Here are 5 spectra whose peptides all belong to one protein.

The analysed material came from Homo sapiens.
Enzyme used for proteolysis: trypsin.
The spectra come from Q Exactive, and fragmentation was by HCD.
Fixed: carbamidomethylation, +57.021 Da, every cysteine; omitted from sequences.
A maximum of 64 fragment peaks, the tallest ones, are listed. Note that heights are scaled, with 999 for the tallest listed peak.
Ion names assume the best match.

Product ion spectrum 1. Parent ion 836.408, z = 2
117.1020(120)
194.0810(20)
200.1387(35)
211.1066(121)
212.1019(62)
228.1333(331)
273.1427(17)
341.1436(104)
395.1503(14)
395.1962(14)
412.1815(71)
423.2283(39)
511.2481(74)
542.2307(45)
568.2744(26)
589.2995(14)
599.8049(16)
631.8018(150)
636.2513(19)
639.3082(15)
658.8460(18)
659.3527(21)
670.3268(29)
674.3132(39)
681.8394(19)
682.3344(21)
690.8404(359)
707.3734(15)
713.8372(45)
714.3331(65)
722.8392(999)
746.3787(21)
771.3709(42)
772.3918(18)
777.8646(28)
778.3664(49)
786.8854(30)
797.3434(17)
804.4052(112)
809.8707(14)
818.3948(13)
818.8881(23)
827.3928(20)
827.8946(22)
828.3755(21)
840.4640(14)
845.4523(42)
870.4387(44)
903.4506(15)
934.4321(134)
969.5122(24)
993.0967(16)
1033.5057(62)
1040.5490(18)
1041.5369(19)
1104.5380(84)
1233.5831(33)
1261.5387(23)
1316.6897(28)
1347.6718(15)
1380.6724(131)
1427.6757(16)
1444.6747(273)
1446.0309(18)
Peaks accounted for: 200.1387 = a(2) | 211.1066 = b(2)-NH3 | 212.1019 = int(PN) | 228.1333 = b(2) | 341.1436 = int(PNE) | 395.1962 = y(3) | 412.1815 = int(PNEA) | 511.2481 = int(PNEAV) | 542.2307 = y(4) | 568.2744 = b(5) | 639.3082 = b(6) | 670.3268 = y(5) | 674.3132 = y(11)^2 | 690.8404 = y(12)-CH4SO^2 | 707.3734 = y(6)-CH4SO | 713.8372 = y(12)-H2O^2 | 714.3331 = y(12)-NH3^2 | 722.8392 = y(12)^2 | 771.3709 = y(6) | 777.8646 = y(13)-H2O^2 | 778.3664 = y(13)-NH3^2 | 804.4052 = p-CH4SO^2 | 827.3928 = p-H2O^2 | 827.8946 = p-NH3^2 | 870.4387 = y(7)-CH4SO | 934.4321 = y(7) | 1033.5057 = y(8) | 1040.5490 = y(9)-CH4SO | 1104.5380 = y(9) | 1233.5831 = y(10) | 1380.6724 = y(12)-CH4SO | 1444.6747 = y(12)
Interpretation: VQPNEAVYTKM(+15.99)M(+15.99)TK
P(correct): 99%

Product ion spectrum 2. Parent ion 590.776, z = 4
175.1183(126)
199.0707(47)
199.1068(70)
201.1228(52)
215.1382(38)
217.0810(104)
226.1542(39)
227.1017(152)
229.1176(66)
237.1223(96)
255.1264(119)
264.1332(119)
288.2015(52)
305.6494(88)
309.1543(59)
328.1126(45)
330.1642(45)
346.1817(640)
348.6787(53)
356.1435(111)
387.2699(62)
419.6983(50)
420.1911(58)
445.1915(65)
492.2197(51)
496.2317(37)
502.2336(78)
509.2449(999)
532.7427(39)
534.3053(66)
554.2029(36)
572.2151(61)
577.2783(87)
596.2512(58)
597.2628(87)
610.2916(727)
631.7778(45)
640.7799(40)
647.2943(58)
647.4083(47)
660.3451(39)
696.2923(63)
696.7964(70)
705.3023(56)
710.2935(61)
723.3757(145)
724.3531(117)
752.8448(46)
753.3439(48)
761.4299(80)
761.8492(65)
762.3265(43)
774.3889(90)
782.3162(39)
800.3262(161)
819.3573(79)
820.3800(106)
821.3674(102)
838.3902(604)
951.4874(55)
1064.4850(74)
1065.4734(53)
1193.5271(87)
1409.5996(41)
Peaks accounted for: 175.1183 = y(1) | 199.0707 = int(ES-H2O) | 199.1068 = int(PE-CO) | 201.1228 = int(LD-CO) | 215.1382 = int(LT) | 217.0810 = int(ES) | 226.1542 = b(2) | 227.1017 = int(PE) | 229.1176 = int(LD) | 255.1264 = y(4)^2 | 305.6494 = y(5)^2 | 330.1642 = int(SEL) | 346.1817 = y(3) | 356.1435 = int(PEE) | 419.6983 = b(7)^2 | 445.1915 = int(SELD) | 492.2197 = y(4)-NH3 | 509.2449 = y(4) | 532.7427 = b(9)^2 | 572.2151 = int(PEESE) | 577.2783 = b(5) | 596.2512 = int(PGM(+15.99)FF) | 597.2628 = b(10)^2 | 610.2916 = y(5) | 631.7778 = b(11)-H2O^2 | 640.7799 = b(11)^2 | 660.3451 = b(6)-CH4SO | 696.2923 = b(12)-H2O^2 | 696.7964 = b(12)-NH3^2 | 705.3023 = b(12)^2 | 710.2935 = int(PGM(+15.99)FFN) | 723.3757 = y(6) | 724.3531 = b(6) | 752.8448 = b(13)-H2O^2 | 753.3439 = b(13)-H2O^2+i | 761.8492 = b(13)^2 | 774.3889 = b(7)-CH4SO | 819.3573 = b(14)^2 | 820.3800 = b(7)-H2O | 821.3674 = b(7)-NH3 | 838.3902 = b(7) | 951.4874 = y(8) | 1064.4850 = b(9) | 1193.5271 = b(10) | 1409.5996 = b(12)
Interpretation: KPGM(+15.99)FFNPEESELDLTYGNR
P(correct): 98%

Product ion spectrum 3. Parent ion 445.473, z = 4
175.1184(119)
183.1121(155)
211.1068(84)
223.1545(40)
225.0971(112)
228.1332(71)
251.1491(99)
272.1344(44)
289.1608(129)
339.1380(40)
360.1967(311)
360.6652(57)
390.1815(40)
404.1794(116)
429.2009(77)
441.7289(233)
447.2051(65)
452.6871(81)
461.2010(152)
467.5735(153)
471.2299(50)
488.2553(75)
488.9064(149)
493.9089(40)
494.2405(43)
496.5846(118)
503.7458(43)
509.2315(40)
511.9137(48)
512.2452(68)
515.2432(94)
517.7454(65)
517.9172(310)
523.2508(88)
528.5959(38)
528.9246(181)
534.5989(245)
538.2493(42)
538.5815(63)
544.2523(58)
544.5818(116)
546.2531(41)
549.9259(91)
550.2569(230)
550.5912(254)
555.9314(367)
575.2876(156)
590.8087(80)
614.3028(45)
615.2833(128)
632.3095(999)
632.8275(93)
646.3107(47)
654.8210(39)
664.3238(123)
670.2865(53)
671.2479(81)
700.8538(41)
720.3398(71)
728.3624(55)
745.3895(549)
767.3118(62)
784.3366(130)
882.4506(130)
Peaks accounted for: 175.1184 = y(1) | 211.1068 = b(2)-NH3 | 223.1545 = int(LH-CO) | 225.0971 = int(SH) | 228.1332 = b(2) | 251.1491 = int(LH) | 272.1344 = y(2)-NH3 | 289.1608 = y(2) | 339.1380 = int(NSH) | 360.1967 = y(3) | 441.7289 = y(8)^2 | 471.2299 = y(4)-NH3 | 488.2553 = y(4) | 488.9064 = y(13)^3 | 509.2315 = b(9)-NH3^2 | 517.7454 = b(9)^2 | 517.9172 = y(14)^3 | 555.9314 = y(15)^3 | 575.2876 = y(5) | 590.8087 = y(11)^2 | 614.3028 = y(6)-H2O | 615.2833 = y(6)-NH3 | 632.3095 = y(6) | 646.3107 = b(12)^2 | 664.3238 = y(12)^2 | 720.3398 = b(7)-CH4SO | 728.3624 = y(7)-NH3 | 745.3895 = y(7) | 767.3118 = b(7)-NH3 | 784.3366 = b(7) | 882.4506 = y(8)
Interpretation: LNSHM(+15.99)NALHLGSQANR
P(correct): 99%

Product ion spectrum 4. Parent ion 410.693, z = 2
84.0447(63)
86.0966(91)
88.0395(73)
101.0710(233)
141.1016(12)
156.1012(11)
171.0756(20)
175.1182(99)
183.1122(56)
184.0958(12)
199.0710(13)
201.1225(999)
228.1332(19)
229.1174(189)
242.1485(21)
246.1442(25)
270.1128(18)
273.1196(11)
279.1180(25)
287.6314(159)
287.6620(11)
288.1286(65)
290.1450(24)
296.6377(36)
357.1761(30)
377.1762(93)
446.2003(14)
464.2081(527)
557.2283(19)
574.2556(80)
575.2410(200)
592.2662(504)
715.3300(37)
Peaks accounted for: 84.0447 = immonium Q-NH3 | 86.0966 = immonium L/I | 88.0395 = a(1) | 101.0710 = immonium Q | 175.1182 = y(1) | 201.1225 = a(2) | 229.1174 = b(2) | 242.1485 = int(LQ) | 273.1196 = y(2)-NH3 | 287.6314 = y(5)-H2O^2 | 290.1450 = y(2) | 296.6377 = y(5)^2 | 357.1761 = b(3) | 377.1762 = y(3) | 446.2003 = y(4)-H2O | 464.2081 = y(4) | 574.2556 = y(5)-H2O | 575.2410 = y(5)-NH3 | 592.2662 = y(5)
Interpretation: DLQSSDR
P(correct): 99%

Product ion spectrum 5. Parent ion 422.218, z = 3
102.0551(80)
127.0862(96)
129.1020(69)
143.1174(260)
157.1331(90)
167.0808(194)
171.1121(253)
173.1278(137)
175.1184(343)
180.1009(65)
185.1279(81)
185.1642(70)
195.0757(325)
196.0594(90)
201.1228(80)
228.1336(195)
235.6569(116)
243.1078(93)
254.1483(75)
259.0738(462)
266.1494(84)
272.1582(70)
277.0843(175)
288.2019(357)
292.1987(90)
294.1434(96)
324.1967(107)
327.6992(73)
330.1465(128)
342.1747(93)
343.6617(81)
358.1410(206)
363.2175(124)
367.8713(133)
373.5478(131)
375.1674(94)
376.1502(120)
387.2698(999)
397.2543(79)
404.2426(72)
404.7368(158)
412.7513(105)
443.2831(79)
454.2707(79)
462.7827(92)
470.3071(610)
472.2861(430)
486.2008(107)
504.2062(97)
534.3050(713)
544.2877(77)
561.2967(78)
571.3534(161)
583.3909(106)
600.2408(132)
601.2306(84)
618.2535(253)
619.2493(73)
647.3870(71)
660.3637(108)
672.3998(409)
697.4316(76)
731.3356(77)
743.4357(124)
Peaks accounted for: 102.0551 = a(1) | 175.1184 = y(1) | 228.1336 = int(VQ) | 243.1078 = int(QN) | 259.0738 = b(2)-H2O | 277.0843 = b(2) | 288.2019 = y(2) | 292.1987 = y(5)-CH4SO^2 | 324.1967 = y(5)^2 | 342.1747 = int(VQN) | 358.1410 = b(3)-H2O | 375.1674 = int(M(+15.99)VQ) | 376.1502 = b(3) | 387.2698 = y(3) | 470.3071 = y(4)-CH4SO | 486.2008 = b(4)-H2O | 504.2062 = b(4) | 534.3050 = y(4) | 583.3909 = y(5)-CH4SO | 600.2408 = b(5)-H2O | 601.2306 = b(5)-NH3 | 618.2535 = b(5) | 647.3870 = y(5) | 697.4316 = y(6)-CH4SO | 731.3356 = b(6)
Interpretation: EM(+15.99)VQNLM(+15.99)VLR
P(correct): 99%

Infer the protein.
Glucose-6-phosphate 1-dehydrogenase (G6PD, P11413).

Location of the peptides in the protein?
LNSHMNALHLGSQANR (121-136), DLQSSDR (176-182), EMVQNLMVLR (206-215), VQPNEAVYTKMMTK (394-407), KPGMFFNPEESELDLTYGNR (408-427).

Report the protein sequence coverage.
They account for 67 of the protein's 515 residues (13%).